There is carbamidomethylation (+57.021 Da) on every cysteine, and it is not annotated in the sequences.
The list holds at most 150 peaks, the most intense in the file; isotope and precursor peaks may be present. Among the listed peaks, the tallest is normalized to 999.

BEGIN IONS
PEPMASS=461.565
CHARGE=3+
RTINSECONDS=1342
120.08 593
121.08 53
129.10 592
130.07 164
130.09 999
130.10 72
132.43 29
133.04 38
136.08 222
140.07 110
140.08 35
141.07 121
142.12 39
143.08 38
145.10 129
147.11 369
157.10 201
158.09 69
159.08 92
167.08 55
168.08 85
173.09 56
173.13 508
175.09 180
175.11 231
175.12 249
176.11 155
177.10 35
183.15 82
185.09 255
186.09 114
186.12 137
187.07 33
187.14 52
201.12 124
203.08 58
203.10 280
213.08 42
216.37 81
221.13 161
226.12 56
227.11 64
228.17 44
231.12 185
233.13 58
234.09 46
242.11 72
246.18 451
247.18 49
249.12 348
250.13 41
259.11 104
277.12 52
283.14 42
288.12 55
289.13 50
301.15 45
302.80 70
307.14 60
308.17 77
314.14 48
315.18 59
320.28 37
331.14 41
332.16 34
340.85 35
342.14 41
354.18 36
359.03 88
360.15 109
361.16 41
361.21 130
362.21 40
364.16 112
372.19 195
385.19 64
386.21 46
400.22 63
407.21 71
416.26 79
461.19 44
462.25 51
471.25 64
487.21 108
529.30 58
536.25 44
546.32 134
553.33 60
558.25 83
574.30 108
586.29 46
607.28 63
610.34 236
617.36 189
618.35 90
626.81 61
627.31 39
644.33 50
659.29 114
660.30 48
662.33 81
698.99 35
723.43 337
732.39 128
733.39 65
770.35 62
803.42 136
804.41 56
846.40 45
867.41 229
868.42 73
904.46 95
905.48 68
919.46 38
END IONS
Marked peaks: {"120.08": "imm(F)", "121.08": "imm(F) 13C", "129.10": "y1-H2O+", "130.09": "y1-NH3+", "147.11": "y1+", "175.11": "a2+", "185.09": "b2-H2O+", "203.10": "b2+", "228.17": "y2-H2O+", "246.18": "y2+", "247.18": "y2+ 13C", "288.12": "internal TAD", "301.15": "internal GKD", "361.21": "y3+", "362.21": "y3+ 13C", "372.19": "internal DAGK", "400.22": "internal GKDV", "529.30": "y5-NH3+", "546.32": "y5+", "617.36": "y6+", "732.39": "y7+", "733.39": "y7+ 13C", "803.42": "y8+"}
Top candidate: TTEFTADAGKDVK
Probability correct: 99%
Alternatives: none close
Modifications: none | Theoretical neutral mass: 1381.6725 Da | Bond coverage: 8 of 12 | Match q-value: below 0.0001 | Protein match: Flagellin (fliC1, B4EYK5) | Organism: Proteus mirabilis | Residues the ladder does not order: E3-T5, G9-K10
Probable co-eluting peptide: MAASRPYAETMR/3 at m/z 461.89, with y1+ 175.12, b2+ 203.08, y3+ 407.21, y4+ 536.25, y5+ 607.28, y6+ 770.35, y7+ 867.41

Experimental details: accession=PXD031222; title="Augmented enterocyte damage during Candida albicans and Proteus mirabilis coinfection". Species in the dataset: Candida albicans and Proteus mirabilis HI4320. Experimental condition: strain: HI4320; medium: KBM cell culture medium; treatment: none (unconditioned medium); time: 5 h. Protease for the digest: trypsin. Acquired on Q Exactive HF.